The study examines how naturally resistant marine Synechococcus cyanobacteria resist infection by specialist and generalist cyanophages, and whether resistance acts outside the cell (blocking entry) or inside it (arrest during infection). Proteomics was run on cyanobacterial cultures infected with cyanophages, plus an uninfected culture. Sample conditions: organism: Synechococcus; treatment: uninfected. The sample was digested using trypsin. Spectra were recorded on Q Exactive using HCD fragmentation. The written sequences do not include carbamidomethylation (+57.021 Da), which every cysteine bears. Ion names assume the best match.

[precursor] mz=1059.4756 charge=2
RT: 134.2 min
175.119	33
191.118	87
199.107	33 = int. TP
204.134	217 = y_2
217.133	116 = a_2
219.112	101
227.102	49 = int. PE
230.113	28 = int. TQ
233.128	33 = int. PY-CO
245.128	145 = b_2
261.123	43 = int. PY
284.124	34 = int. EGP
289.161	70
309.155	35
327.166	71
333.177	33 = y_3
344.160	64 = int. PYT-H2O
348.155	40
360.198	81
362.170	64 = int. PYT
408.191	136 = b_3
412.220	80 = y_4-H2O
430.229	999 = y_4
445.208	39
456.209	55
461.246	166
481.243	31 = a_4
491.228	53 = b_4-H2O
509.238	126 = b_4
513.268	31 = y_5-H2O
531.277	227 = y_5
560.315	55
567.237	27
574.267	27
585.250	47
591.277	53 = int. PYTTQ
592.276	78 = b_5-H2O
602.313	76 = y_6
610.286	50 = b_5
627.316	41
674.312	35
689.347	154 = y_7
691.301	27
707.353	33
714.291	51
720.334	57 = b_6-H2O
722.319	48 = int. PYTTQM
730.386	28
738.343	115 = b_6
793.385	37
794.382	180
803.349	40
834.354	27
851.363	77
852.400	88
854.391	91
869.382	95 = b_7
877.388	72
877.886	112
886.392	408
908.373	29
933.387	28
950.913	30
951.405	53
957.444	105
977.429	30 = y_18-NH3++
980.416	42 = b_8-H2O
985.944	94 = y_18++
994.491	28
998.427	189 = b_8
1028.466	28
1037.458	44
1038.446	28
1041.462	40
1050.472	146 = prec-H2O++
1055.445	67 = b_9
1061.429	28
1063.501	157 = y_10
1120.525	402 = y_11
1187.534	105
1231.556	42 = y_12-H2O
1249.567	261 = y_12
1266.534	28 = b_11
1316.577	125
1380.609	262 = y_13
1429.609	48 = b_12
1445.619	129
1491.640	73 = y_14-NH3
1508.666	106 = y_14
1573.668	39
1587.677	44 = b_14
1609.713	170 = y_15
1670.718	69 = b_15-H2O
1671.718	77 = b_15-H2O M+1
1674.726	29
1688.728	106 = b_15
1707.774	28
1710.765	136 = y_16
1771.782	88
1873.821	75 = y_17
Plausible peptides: {"FPYTTQMEGPNYSATPEGK": "99%"}
Mods: none | Chemical formula: C94H136N22O32S | Calculated mass: 2116.9412 Da | Cleavages seen: 16 of 18 | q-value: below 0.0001
Likely interfering peptide: AFEPTQEEETYSM(ox)VTANR (2+, m/z 1059.97): y_1 175.119, b_2 219.112, y_2 289.161, b_3 348.155, y_3 360.198, b_4 445.208, y_4 461.246, y_5 560.315, b_6 674.312, y_6 707.353, y_7 794.382, y_8 957.444, y_10 1187.534, y_11 1316.577, y_12 1445.619, y_13 1573.668, y_14 1674.726, y_15 1771.782